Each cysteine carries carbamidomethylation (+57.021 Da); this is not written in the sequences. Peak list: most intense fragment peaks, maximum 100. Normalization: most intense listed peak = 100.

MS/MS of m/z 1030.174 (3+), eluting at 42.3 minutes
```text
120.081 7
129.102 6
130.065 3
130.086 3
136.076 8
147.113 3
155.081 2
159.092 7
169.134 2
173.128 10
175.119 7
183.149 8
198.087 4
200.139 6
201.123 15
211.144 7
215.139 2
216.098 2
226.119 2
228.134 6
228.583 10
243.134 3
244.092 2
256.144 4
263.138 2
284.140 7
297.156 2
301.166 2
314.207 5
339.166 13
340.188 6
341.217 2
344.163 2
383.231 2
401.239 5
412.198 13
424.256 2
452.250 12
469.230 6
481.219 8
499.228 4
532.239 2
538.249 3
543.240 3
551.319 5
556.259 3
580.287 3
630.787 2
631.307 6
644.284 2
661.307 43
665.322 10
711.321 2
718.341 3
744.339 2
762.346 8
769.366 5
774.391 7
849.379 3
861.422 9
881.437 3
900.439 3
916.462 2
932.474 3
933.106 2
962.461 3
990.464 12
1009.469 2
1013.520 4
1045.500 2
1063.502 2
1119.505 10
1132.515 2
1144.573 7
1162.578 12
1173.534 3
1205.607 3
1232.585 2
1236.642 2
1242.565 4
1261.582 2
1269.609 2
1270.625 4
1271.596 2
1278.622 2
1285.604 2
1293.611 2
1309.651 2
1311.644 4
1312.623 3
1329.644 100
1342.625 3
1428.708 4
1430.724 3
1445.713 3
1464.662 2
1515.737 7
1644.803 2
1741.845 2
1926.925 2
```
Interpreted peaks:
- y11, 1329.644
- y5, 661.307
- b2, 201.123
- int. PWQ, 412.198
- y8, 990.464
- b11, 1162.578
- a2, 173.128
- y9, 1119.505
- y11++, 665.322
- y7, 861.422
- int. PL-CO, 183.149
- y1, 175.119
- int. PL, 211.144
- y13, 1515.737
- int. PW, 284.140
- immonium F, 120.081
- b11-H2O, 1144.573
- y6, 774.391
- immonium W, 159.092
- int. PGFTEV, 631.307
- int. PLEE, 469.230
- int. PLE, 340.188
- b3, 314.207
- b4, 401.239
- int. PW-CO, 256.144
- y11-H2O, 1311.644
- int. PWQS, 499.228
- int. QS-H2O, 198.087
- b10-H2O, 1013.520
- y12, 1428.708
- b9, 932.474
- int. LE, 243.134
- int. MPWQ, 543.240
- b13, 1445.713
- y11-NH3, 1312.623
- int. PLEES, 556.259
- int. PGFTE, 532.239
- int. QS, 216.098
- int. LE-CO, 215.139
- y5-NH3, 644.284
- y16, 1926.925
- b4-H2O, 383.231
- y10, 1232.585
- b16-H2O, 1741.845
- int. PG, 155.081
Plausible peptides:
1. TVLSPGFTEVMPWQSVPLEESLPTCQR (0.98)
Modified residues: only the fixed ones
Formula: C137H214N34O43S2
Share of listed intensity explained: 66%
Source protein: DNA topoisomerase 3-beta-1 (TOP3B, O95985)
Taxon: Homo sapiens
Residues the ladder does not order: T1-V2, P5-E9, V10-M11, P12-W13, P23-Q26

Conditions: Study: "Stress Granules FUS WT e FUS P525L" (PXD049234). The origin of the sample is Homo sapiens. Conditions of this sample: material: stress granule immunoprecipitate; genotype: FUS wild type; treatment: anti-GFP pull-down (GFP-G3BP1); stress: sodium arsenite 0.5 mM. Enzymatic digestion was performed using trypsin. Note that the data were acquired on Orbitrap Exploris 480 with HCD fragmentation.